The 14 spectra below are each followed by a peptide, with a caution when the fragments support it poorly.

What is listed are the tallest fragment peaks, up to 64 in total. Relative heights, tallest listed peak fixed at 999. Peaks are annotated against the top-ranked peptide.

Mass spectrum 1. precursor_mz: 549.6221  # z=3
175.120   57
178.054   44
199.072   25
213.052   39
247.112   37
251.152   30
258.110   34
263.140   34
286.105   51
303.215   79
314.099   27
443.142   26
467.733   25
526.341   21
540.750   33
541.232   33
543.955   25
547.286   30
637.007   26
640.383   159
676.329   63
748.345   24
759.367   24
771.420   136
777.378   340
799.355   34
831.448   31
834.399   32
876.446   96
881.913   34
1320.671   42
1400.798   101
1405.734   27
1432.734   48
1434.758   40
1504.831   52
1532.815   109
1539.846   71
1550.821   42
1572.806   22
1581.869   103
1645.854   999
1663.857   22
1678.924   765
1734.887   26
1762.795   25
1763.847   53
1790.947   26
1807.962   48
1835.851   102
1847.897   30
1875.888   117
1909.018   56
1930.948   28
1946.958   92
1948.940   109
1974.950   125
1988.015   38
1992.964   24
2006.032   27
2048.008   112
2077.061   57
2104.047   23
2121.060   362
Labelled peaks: 175.120 = y1 +R, 303.215 = y2 +K, 547.286 = y4 +ED, 676.329 = y5 +E, 777.378 = y6 +T, 876.446 = y7 +V, 526.341 = b5, 640.383 = b6 +N, 771.420 = b7 +M, 759.367 = y6-H2O, 543.955 = precursor-NH3+++
Proposed sequence: K(+57.02)GVAINMVTEEDKR (about even, 40%) or (+57.02)-KGVAINMVTEEDKR (less likely, 20%)
These differ only in where the modification sits.

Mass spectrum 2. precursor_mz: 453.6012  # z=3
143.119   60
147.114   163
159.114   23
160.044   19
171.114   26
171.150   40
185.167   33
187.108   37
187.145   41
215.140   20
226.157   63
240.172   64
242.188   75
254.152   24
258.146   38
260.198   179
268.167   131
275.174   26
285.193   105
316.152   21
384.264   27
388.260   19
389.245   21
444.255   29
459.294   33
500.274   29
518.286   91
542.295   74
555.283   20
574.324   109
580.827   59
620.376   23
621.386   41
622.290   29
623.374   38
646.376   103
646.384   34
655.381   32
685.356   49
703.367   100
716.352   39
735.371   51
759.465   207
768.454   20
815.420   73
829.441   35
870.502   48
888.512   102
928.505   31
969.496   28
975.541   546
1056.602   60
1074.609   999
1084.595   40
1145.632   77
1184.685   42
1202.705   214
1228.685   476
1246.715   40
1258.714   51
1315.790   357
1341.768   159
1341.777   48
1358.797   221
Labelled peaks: 147.114 = y1 +K, 260.198 = y2 +L, 389.245 = y3 +E, 518.286 = y4 +E, 646.376 = y5 +K, 759.465 = y6 +L, 888.512 = y7 +E, 975.541 = y8 +S, 1074.609 = y9 +V, 285.193 = b2 +LK(+43.01), 384.264 = b3 +V, 242.188 = y2-H2O, 500.274 = y4-H2O, 870.502 = y7-H2O, 1056.602 = y9-H2O, 1228.685 = y10-NH3, 268.167 = b2-NH3, 1358.797 = precursor, 159.114 = internal VS-CO, 187.108 = internal VS, 258.146 = internal KE, 316.152 = internal VSE
Proposed sequence: LK(+43.01)VSELKEELK (highly likely, 85%)

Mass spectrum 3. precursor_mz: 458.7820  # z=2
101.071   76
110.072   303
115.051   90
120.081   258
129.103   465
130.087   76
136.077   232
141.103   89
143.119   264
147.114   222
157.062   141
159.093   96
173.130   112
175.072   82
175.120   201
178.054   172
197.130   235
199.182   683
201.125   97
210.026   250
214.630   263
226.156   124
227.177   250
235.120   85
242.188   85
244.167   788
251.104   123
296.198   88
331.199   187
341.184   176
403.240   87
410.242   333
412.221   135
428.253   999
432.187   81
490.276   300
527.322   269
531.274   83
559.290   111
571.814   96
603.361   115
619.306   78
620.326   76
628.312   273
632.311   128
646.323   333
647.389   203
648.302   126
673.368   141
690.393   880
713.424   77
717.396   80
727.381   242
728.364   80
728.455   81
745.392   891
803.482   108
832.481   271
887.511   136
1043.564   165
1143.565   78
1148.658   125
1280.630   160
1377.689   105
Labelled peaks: 175.120 = y1 +R, 403.240 = y3 +GK(+43.01), 490.276 = y4 +S, 603.361 = y5 +I, 690.393 = y6 +S, 803.482 = y7 +L, 227.177 = b2 +LL, 673.368 = y6-NH3, 296.198 = b3-H2O, 199.182 = a2
Proposed sequence: LLSISGK(+43.01)R (highly likely, 90%)

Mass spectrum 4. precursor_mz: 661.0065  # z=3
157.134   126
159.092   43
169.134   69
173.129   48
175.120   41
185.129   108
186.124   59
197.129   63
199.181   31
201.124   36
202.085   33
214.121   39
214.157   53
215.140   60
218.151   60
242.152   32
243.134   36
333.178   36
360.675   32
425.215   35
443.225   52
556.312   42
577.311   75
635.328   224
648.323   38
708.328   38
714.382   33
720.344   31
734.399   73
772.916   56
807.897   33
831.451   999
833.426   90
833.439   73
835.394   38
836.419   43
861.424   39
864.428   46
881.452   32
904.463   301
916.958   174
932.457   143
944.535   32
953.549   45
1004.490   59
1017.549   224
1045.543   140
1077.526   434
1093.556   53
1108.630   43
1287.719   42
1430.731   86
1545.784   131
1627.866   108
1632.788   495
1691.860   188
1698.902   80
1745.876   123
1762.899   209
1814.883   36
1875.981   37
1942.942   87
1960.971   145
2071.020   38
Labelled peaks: 175.120 = y1 +R, 635.328 = y6, 734.399 = y7 +V, 831.451 = y8 +P, 944.535 = y9 +L, 242.152 = b2 +(+57.02)-LA, 1545.784 = b14, 1287.719 = y12-CH4SO, 861.424 = y15-H2O++, 214.157 = a2
Proposed sequence: (+57.02)-LAMQEFM(+15.99)ILPVGAANFR (less likely, 25%) or (+57.02)-LAM(+15.99)QEFMILPVGAANFR (less likely, 10%)
These differ only in where the modification sits.

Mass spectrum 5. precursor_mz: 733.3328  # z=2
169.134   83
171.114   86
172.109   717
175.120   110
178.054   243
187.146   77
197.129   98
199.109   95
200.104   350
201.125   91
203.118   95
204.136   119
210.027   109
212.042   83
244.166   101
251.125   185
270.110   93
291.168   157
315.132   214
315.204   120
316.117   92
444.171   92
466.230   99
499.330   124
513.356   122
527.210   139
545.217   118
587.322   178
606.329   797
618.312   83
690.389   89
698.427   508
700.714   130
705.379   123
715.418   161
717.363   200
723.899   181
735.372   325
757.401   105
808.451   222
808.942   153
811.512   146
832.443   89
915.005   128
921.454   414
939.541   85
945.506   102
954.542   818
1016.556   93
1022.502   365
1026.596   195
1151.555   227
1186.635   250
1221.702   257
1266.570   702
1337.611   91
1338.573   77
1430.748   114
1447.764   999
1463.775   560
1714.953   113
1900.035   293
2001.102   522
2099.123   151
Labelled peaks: 204.136 = y2 +GK, 291.168 = y3 +S, 606.329 = y6 +PFA, 735.372 = y7 +E, 921.454 = y8 +W, 1022.502 = y9 +T, 1151.555 = y10 +E, 1266.570 = y11 +D, 1337.611 = y12 +A, 200.104 = b2 +(+57.02)-AA, 315.132 = b3 +D, 444.171 = b4 +E, 717.363 = y7-H2O, 527.210 = b5-H2O, 172.109 = a2, 316.117 = internal ADE
Proposed sequence: (+57.02)-AADETWEPFASGK (more likely than not, 80%)

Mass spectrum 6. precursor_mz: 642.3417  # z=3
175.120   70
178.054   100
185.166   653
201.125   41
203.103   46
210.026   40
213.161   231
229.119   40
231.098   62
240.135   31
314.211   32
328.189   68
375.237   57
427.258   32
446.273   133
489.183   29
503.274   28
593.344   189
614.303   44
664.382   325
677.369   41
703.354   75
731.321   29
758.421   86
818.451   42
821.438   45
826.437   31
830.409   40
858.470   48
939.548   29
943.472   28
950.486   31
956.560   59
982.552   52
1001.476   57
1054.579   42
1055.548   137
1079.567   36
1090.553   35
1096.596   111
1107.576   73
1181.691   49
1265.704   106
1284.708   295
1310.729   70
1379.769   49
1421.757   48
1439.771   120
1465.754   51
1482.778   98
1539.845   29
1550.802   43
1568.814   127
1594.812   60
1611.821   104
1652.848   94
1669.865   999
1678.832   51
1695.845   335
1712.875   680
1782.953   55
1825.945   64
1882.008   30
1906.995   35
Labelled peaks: 175.120 = y1 +R, 375.237 = y3 +SL, 446.273 = y4 +A, 593.344 = y5 +F, 664.382 = y6 +A, 982.552 = y8 +FK(+43.01), 1096.596 = y9 +N, 677.369 = y11++ +EK, 1482.778 = y12 +E, 1611.821 = y13 +E, 1712.875 = y14 +T, 1825.945 = y15 +I, 213.161 = b2 +VI, 314.211 = b3 +T, 943.472 = b8, 1090.553 = b9 +F, 1550.802 = b13, 818.451 = y7-NH3, 1079.567 = y9-NH3, 1465.754 = y12-NH3, 1695.845 = y14-NH3, 185.166 = a2, 201.125 = internal SL, 203.103 = internal TE-CO, 231.098 = internal TE, 489.183 = internal TEEE
Proposed sequence: VITEEEKNFK(+43.01)AFASLR (highly likely, 90%)

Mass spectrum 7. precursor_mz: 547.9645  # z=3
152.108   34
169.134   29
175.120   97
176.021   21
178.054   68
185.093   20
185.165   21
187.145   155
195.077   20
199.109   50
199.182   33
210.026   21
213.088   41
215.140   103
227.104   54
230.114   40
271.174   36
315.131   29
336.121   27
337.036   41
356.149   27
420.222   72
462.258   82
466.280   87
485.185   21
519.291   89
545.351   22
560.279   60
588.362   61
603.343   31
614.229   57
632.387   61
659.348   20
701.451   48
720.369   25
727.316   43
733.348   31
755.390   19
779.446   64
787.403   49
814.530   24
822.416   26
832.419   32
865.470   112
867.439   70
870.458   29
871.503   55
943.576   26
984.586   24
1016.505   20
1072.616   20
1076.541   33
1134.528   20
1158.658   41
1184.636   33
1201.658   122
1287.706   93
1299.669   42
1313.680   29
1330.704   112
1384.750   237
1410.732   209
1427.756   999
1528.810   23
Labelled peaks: 175.120 = y1 +R, 588.362 = y4 +NK(+43.01)K, 701.451 = y5 +L, 814.530 = y6 +I, 943.576 = y7 +E, 1072.616 = y8 +E, 1201.658 = y9 +E, 1330.704 = y10 +E, 1427.756 = y11 +P, 1528.810 = y12 +T, 215.140 = b2 +LT, 1184.636 = y9-NH3, 1313.680 = y10-NH3, 1410.732 = y11-NH3, 187.145 = a2, 199.109 = internal TP, 227.104 = internal PE, 356.149 = internal PEE, 727.316 = internal PEEEEI
Proposed sequence: LTPEEEEILNK(+43.01)KR (about even, 55%) or LTPEEEEILNKK(+43.01)R (less likely, 35%)
These differ only in where the modification sits.

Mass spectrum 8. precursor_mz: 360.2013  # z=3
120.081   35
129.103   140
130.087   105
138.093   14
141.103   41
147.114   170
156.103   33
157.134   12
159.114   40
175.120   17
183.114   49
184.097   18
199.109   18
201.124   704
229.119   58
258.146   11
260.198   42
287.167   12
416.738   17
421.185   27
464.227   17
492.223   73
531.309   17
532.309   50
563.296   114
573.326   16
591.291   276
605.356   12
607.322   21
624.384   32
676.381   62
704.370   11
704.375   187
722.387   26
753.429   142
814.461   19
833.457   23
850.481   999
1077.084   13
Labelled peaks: 147.114 = y1 +K, 260.198 = y2 +L, 624.384 = y5 +H(+57.02)AV, 753.429 = y6 +E, 850.481 = y7 +P, 229.119 = b2 +DL, 129.103 = y1-H2O, 130.087 = y1-NH3, 833.457 = y7-NH3, 416.738 = y7-H2O++, 201.124 = a2, 421.185 = internal PEH(+57.02), 492.223 = internal PEH(+57.02)A, 591.291 = internal PEH(+57.02)AV, 704.375 = internal PEH(+57.02)AVL
Proposed sequence: DLPEH(+57.02)AVLK (more likely than not, 70%)

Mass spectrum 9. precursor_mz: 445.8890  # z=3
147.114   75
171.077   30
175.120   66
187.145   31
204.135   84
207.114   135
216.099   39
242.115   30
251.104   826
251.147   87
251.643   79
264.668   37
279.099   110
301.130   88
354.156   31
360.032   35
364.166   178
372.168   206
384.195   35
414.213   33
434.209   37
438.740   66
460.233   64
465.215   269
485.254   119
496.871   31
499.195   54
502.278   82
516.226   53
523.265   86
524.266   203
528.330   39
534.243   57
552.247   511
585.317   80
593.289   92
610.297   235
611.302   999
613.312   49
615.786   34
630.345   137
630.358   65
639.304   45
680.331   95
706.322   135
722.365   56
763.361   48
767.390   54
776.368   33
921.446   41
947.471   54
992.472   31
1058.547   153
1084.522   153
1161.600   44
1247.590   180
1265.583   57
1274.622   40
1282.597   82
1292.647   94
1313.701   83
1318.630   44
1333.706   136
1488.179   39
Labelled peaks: 147.114 = y1 +K, 204.135 = y2 +G, 364.166 = y3 +C(+57.02), 465.215 = y4 +T, 552.247 = y5 +S, 372.168 = b3 +AYH, 485.254 = b4 +L, 613.312 = b5 +Q, 706.322 = y6-NH3, 947.471 = y8-NH3, 1084.522 = y9-NH3, 1247.590 = y10-NH3, 354.156 = b3-H2O, 767.390 = b6-NH3, 384.195 = b6-NH3++, 207.114 = a2, 585.317 = a5, 414.213 = internal YHL
Proposed sequence: AYHLQK(+43.01)STC(+57.02)GK (highly likely, 90%)

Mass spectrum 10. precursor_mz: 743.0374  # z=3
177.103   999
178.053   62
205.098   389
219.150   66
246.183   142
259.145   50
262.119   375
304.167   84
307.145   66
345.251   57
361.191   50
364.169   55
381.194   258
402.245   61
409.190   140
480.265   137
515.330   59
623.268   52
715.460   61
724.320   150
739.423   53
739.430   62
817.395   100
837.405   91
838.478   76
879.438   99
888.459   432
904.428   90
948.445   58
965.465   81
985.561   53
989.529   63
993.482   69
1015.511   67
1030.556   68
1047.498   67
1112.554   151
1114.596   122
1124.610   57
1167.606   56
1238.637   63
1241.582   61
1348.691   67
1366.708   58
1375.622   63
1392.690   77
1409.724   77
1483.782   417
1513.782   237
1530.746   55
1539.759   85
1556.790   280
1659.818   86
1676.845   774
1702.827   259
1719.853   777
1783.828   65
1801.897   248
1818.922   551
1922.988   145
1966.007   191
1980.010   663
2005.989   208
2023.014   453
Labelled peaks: 246.183 = y2 +VK, 345.251 = y3 +V, 1030.556 = y10, 1409.724 = y13 +QNH, 1556.790 = y14 +F, 1719.853 = y15 +Y, 1818.922 = y16 +V, 1966.007 = y17 +F, 2023.014 = y18 +G, 205.098 = b2 +GF, 262.119 = b3 +G, 409.190 = b4 +F, 1392.690 = y13-NH3, 1539.759 = y14-NH3, 1702.827 = y15-NH3, 1801.897 = y16-NH3, 2005.989 = y18-NH3, 177.103 = a2, 381.194 = a4, 304.167 = internal GFV
Proposed sequence: GFGFVYFQNHDAADK(+43.01)AAVVK (more likely than not, 80%)

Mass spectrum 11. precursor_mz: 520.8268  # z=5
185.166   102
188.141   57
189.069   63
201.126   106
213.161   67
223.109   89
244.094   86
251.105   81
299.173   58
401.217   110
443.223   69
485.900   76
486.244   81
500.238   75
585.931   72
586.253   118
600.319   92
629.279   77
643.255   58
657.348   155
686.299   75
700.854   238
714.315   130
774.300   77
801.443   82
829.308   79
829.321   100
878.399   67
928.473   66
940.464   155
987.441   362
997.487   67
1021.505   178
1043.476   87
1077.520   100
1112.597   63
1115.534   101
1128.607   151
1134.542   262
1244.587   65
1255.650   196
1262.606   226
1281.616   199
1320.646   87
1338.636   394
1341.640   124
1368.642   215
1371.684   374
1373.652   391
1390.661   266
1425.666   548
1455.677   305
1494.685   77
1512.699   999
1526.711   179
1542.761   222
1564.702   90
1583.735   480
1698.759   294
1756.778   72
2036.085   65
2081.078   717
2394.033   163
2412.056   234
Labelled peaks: 443.223 = y3 +HMR, 940.464 = y7, 997.487 = y8 +G, 1134.542 = y9 +H, 1281.616 = y10 +F, 1338.636 = y11 +G, 1425.666 = y12 +S, 1512.699 = y13 +S, 1583.735 = y14 +A, 1698.759 = y15 +D, 878.399 = y16++ +G, 585.931 = y16+++, 2412.056 = y24, 189.069 = b2 +GM, 774.300 = b9, 1494.685 = y13-H2O, 1043.476 = y20-H2O++, 2394.033 = y24-H2O, 244.094 = internal AGD
Proposed sequence: GMGGHGYGGAGDASSGFHGGH(+57.02)FVHMR (less likely, 30%) or GMGGHGYGGAGDASSGFHGGHFVH(+57.02)MR (less likely, 20%) or GMGGHGYGGAGDASSGFHGGHFVHM(+57.02)R (less likely, 10%) or GMGGHGYGGAGDASSGFH(+57.02)GGHFVHMR (less likely, 5%)
These differ only in where the modification sits.

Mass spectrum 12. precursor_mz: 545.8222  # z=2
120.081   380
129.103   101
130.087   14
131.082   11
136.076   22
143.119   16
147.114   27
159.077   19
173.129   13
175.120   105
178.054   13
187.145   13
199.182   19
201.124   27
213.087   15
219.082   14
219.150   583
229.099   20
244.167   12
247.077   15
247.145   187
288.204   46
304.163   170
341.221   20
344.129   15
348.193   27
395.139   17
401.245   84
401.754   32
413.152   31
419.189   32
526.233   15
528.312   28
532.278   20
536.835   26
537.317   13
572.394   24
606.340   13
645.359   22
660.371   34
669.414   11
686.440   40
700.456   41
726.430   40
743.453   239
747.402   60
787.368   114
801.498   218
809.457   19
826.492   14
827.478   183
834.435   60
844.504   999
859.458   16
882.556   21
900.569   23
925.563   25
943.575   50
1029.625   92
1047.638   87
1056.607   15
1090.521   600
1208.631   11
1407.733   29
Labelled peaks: 175.120 = y1 +R, 288.204 = y2 +L, 572.394 = y4 +K(+43.01)I, 686.440 = y5 +N, 743.453 = y6 +G, 844.504 = y7 +T, 943.575 = y8 +V, 247.145 = b2 +FV, 348.193 = b3 +T, 669.414 = y5-NH3, 726.430 = y6-NH3, 826.492 = y7-H2O, 827.478 = y7-NH3, 925.563 = y8-H2O, 219.150 = a2, 131.082 = internal TG-CO, 159.077 = internal TG, 173.129 = internal VT-CO, 201.124 = internal VT, 120.081 = F immonium
Proposed sequence: FVTGNK(+43.01)ILR (highly likely, 90%)

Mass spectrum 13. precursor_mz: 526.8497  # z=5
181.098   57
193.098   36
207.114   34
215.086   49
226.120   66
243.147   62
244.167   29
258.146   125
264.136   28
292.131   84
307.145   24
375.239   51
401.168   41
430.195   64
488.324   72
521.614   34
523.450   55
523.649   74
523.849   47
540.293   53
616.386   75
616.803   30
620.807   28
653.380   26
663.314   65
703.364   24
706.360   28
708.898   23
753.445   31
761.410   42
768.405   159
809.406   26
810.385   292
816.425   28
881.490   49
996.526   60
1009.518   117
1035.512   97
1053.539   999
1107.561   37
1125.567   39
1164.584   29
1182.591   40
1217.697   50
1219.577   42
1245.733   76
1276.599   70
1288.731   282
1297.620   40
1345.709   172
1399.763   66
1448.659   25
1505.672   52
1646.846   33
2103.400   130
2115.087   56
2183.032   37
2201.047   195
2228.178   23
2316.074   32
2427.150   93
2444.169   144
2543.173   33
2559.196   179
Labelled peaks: 375.239 = y3 +SLR, 488.324 = y4 +L, 616.386 = y5 +Q, 753.445 = y6 +H, 996.526 = y8 +NE, 1125.567 = y9 +E, 620.807 = y10++ +D, 2201.047 = y17, 2316.074 = y18 +D, 2444.169 = y19 +K, 2559.196 = y20 +D, 430.195 = b4, 1276.599 = b10, 1505.672 = b12 +ND, 1107.561 = y9-H2O, 2183.032 = y17-H2O, 2427.150 = y19-NH3, 523.450 = precursor-NH3^5, 523.649 = precursor-NH3^5 13C, 523.849 = precursor-NH3^5 13C2
Proposed sequence: ADKDYHFK(+57.02)VDNDENEHQLSLR (less likely, 25%) or ADKDYH(+57.02)FKVDNDENEHQLSLR (less likely, 25%) or ADKDYHFKVDNDE(+57.02)NEHQLSLR (less likely, 5%) or ADKDYHFKVDND(+57.02)ENEHQLSLR (less likely, 5%)
These differ only in where the modification sits.

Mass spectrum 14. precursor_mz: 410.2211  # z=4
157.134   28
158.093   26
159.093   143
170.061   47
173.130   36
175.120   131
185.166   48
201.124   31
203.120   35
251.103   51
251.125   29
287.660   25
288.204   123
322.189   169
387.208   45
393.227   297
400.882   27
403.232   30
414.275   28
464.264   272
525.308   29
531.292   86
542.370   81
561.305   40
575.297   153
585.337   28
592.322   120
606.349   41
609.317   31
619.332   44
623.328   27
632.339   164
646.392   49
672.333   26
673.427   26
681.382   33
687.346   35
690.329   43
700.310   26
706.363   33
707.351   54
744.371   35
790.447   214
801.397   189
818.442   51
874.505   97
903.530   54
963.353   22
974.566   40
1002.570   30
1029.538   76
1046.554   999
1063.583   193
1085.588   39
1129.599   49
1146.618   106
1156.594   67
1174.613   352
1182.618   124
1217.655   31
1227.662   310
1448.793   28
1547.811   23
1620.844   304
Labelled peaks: 175.120 = y1 +R, 322.189 = y2 +F, 393.227 = y3 +A, 464.264 = y4 +A, 592.322 = y5 +Q, 707.351 = y6 +D, 681.382 = b5, 818.442 = b6 +H, 1046.554 = b8 +LD, 1174.613 = b9 +Q, 623.328 = b10++ +A, 158.093 = y1-NH3, 575.297 = y5-NH3, 690.329 = y6-NH3, 1448.793 = y12-NH3, 1156.594 = b9-H2O, 790.447 = a6, 1146.618 = a9
Proposed sequence: (+57.02)-DRRPVHLDQAAFR (more likely than not, 70%)

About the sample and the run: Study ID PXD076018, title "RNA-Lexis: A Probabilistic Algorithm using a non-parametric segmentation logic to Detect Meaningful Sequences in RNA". Sample species: Homo sapiens. Peptides were produced with trypsin as the protease. MS used: Orbitrap Exploris 480. The peak lists were processed by MaxQuant, which moves fragments of known charge to their 1+ m/z.